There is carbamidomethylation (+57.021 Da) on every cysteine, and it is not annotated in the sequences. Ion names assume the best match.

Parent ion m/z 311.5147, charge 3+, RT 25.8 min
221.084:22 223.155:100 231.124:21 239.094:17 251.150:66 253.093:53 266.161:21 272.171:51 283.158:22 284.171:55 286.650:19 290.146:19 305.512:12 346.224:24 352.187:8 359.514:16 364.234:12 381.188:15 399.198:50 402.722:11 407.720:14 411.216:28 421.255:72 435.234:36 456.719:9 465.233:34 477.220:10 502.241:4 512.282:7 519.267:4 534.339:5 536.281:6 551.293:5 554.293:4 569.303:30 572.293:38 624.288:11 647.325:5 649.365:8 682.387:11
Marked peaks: 223.155 a2; 251.150 b2; 253.093 int(DH); 266.161 y2-H2O; 284.171 y2; 305.512 prec-H2O+++; 346.224 b3-H2O; 364.234 b3; 381.188 y3-H2O; 399.198 y3; 421.255 b4; 512.282 y4; 534.339 b5; 551.293 y5-H2O; 569.303 y5; 649.365 b6; 682.387 y6
Proposed sequence: HILGLDHK, probability 0.99
PTMs: none; Formula: C42H69N13O11; Matched intensity: 57%; Cleavages seen: 5 of 7; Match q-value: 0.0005; Neutral mass: 931.522 Da

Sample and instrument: Digest: trypsin. MS2 spectra: HCD, acquired on Orbitrap Exploris 480.